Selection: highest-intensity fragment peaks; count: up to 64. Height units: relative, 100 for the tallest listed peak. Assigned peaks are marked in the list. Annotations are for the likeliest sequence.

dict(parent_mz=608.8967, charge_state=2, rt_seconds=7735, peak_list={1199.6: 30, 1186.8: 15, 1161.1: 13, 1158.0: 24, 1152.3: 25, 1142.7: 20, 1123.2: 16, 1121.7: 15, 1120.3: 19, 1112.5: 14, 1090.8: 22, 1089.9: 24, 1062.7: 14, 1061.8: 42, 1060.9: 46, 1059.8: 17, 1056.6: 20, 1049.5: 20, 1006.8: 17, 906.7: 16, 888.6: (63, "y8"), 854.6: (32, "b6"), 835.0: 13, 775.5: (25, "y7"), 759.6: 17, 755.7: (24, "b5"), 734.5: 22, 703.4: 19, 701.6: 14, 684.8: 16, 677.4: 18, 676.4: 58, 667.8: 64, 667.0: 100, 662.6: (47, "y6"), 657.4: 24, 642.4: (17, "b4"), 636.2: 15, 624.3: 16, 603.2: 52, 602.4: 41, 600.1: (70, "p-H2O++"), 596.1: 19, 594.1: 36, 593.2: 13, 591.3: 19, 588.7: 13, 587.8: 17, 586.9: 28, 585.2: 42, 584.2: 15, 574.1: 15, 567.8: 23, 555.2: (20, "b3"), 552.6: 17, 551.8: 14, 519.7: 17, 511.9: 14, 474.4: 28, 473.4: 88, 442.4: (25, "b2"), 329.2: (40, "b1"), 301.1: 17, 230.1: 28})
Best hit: (+229.16)-VILSLVSTR
P(correct): 99%
Modified residues: a TMT 6/10/11-plex tag on the N-terminus; Intensity explained: 21%; Backbone bonds with an ion: 6 of 8; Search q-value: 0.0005; Protein's organism: Homo sapiens; Order not fixed by the main ion series: S7-R9

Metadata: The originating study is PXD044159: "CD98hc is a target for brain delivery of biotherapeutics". Sample species: Homo sapiens. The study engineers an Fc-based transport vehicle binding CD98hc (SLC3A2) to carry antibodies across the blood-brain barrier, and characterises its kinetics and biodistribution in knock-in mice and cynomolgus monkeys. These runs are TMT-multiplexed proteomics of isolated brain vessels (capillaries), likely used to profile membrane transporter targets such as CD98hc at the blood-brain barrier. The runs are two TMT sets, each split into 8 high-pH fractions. The peptides come from proteins digested with trypsin. The peptide ions were fragmented by CID; the mass spectrometer was Orbitrap Fusion. Fragments were measured at unit resolution, so match them within 0.5 m/z.